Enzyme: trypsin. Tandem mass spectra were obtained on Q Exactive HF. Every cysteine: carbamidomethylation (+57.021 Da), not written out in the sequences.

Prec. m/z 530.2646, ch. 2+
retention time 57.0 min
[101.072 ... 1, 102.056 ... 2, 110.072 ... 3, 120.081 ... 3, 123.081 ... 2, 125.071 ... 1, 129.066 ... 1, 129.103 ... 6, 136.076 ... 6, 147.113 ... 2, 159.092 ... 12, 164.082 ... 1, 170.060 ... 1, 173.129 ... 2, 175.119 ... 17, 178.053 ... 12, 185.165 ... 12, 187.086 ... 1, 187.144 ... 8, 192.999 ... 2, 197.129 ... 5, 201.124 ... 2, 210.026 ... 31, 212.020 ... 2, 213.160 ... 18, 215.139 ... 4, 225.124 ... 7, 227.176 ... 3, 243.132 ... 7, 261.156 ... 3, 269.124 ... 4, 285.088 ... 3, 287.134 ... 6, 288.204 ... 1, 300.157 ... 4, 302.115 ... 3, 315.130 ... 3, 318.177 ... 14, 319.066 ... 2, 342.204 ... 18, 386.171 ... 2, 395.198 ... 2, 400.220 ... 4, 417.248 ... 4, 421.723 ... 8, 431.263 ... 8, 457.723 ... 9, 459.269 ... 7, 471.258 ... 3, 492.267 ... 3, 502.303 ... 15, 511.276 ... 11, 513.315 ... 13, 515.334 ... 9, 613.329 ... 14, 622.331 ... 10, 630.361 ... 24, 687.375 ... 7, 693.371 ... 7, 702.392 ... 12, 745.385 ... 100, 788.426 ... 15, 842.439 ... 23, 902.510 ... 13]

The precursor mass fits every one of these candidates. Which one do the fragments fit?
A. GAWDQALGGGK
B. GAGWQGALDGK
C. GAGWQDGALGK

Choose A, GAWDQALGGGK. Matches among the b and y ions: 8 for A, 2 for B and 2 for C.

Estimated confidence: very strong, 99%
Peaks accounted for: 101.07 a2; 129.07 b2; 129.10 y1-H2O; 147.11 y1; 159.09 imm(W); 261.16 y3; 315.13 int(DQA); 318.18 y4; 431.26 y5; 457.72 y9-NH3++; 502.30 y6; 613.33 y7-NH3; 630.36 y7; 745.39 y8